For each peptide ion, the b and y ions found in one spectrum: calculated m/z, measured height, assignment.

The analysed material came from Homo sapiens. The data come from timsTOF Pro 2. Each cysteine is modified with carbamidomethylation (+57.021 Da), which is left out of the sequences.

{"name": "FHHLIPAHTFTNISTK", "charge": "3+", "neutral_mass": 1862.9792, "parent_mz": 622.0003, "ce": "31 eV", "mz_values": [285.135, 335.193, 422.194, 535.278, 601.317, 608.820, 648.362, 663.367, 665.362, 721.904, 745.414, 790.433, 810.436, 816.452, 911.483, 1048.542, 1119.579, 1216.632, 1329.716], "intensity_values": [57, 47, 40, 30, 61, 56, 34, 28, 55, 30, 42, 100, 23, 28, 20, 28, 30, 42, 23], "assignment": ["b2", "y3", "b3", "b4", "b10++", "y11++", "b5", "y6", "y12++", "y13++", "b6", "y14++", "y7", "b7", "y8", "y9", "y10", "y11", "y12"]}

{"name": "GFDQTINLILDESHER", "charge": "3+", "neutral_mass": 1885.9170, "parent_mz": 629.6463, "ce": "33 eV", "mz_values": [320.124, 386.665, 441.220, 443.207, 448.183, 499.749, 528.253, 549.230, 556.291, 613.312, 657.295, 669.854, 720.378, 772.322, 776.357, 841.921, 885.406, 998.490, 1111.574, 1225.617, 1338.701, 1439.749], "intensity_values": [24, 11, 50, 33, 23, 68, 56, 44, 4, 81, 25, 38, 100, 53, 30, 27, 77, 27, 19, 30, 16, 36], "assignment": ["b3", "y6++", "y3", "y7++", "b4", "y8++", "y4", "b5", "y9++", "y10++", "y5", "y11++", "y12++", "y6", "b7", "y14++", "y7", "y8", "y9", "y10", "y11", "y12"]}

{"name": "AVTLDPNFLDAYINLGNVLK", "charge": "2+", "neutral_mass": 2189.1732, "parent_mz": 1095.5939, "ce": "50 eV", "mz_values": [272.160, 385.245, 473.308, 500.271, 530.330, 643.414, 757.457, 858.436, 870.541, 971.520, 1033.604, 1104.641, 1219.668, 1332.752, 1433.731, 1479.821, 1547.774, 1690.916], "intensity_values": [95, 61, 68, 100, 76, 68, 66, 53, 89, 34, 80, 53, 29, 81, 50, 50, 34, 43], "assignment": ["b3", "b4", "y4", "b5", "y5", "y6", "y7", "b8", "y8", "b9", "y9", "y10", "y11", "y12", "b13", "y13", "b14", "y15"]}

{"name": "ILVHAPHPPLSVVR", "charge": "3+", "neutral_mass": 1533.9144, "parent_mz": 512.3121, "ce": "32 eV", "mz_values": [227.175, 335.716, 384.242, 460.288, 501.298, 534.340, 536.817, 573.372, 605.346, 654.880, 670.425, 767.477, 768.452, 1001.589, 1072.626], "intensity_values": [65, 89, 100, 33, 62, 58, 71, 38, 58, 82, 70, 73, 54, 51, 16], "assignment": ["b2", "y6++", "y7++", "y4", "y9++", "b5", "y10++", "y5", "y11++", "y12++", "y6", "y7", "b7", "y9", "y10"]}

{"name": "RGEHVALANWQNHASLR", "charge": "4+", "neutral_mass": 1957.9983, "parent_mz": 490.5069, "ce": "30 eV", "mz_values": [288.203, 290.154, 325.672, 343.172, 349.191, 375.235, 382.214, 417.733, 446.272, 474.754, 480.231, 506.260, 563.281, 567.794, 579.300, 583.331, 598.800, 631.823, 650.337, 655.342, 688.845, 690.860, 697.374, 763.421, 825.433, 834.458, 836.409, 948.501, 1011.512, 1125.555, 1196.592], "intensity_values": [25, 50, 100, 69, 42, 29, 46, 25, 27, 40, 24, 32, 36, 29, 21, 78, 31, 19, 85, 36, 25, 40, 22, 35, 36, 19, 24, 38, 20, 25, 19], "assignment": ["y2", "b5++", "b6++", "b3", "y6++", "y3", "b7++", "b8++", "y4", "b9++", "b4", "y8++", "y9++", "b10++", "b5", "y5", "y10++", "b11++", "b6", "y11++", "b12++", "y12++", "y6", "b7", "y7", "b8", "b15++", "b9", "y8", "y9", "y10"]}